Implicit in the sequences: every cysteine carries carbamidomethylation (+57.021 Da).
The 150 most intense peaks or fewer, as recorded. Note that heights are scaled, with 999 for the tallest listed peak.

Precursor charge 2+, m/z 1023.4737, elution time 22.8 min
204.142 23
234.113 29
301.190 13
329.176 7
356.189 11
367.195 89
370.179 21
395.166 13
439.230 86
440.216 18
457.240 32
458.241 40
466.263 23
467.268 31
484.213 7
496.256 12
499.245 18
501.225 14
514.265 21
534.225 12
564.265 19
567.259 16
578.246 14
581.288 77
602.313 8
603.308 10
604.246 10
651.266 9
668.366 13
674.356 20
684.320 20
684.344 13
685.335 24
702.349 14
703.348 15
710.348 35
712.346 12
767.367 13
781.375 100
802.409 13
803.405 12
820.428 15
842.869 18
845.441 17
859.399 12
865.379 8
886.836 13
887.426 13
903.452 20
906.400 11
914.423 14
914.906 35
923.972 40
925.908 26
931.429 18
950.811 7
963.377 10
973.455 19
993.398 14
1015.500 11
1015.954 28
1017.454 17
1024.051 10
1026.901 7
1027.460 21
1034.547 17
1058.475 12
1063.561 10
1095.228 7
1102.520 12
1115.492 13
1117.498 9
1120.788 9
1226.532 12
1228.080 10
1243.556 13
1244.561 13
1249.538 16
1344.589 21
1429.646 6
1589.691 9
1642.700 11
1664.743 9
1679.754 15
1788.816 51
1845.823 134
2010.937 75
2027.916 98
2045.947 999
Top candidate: TVGAQGSTTQGNYAEDVYGK
Match probability: 99%
Modifications: none
Bonds covered: 15 of 19
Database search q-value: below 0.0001
From protein: Amino acid ABC transporter, periplasmic amino acid-binding protein (BruAb2_0595, Q578C6)
Species: Brucella abortus
Measured neutral mass: 2044.933 Da
Interpreted peaks: y(3) 367.195, y(4) 466.263, y(5) 581.288, y(6) 710.348, y(7) 781.375, y(9) 1058.475, y(10) 1115.492, y(11) 1243.556, y(12) 1344.589, y(15) 1589.691, y(16)++ 859.399, y(17) 1788.816, y(18) 1845.823, b(4) 329.176, b(5) 457.240, b(6) 514.265, b(8) 702.349, b(10) 931.429, b(12) 1102.520, b(17) 1679.754, y(5)-NH3 564.265, y(11)-NH3 1226.532, y(18)-NH3++ 914.906, b(5)-H2O 439.230, b(5)-NH3 440.216, b(6)-H2O 496.256, b(8)-H2O 684.320, b(10)-NH3 914.423, a(10) 903.452, precursor 2045.947, internal VGAQ 356.189, y(11) isotope 1244.561

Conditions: The material is from Brucella abortus. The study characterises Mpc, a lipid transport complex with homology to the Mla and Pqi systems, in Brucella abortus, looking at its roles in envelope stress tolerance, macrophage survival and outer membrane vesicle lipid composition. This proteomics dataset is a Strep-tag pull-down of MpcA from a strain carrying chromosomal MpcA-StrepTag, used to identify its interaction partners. Proteolytic enzyme: trypsin. Instrument of acquisition: timsTOF Pro.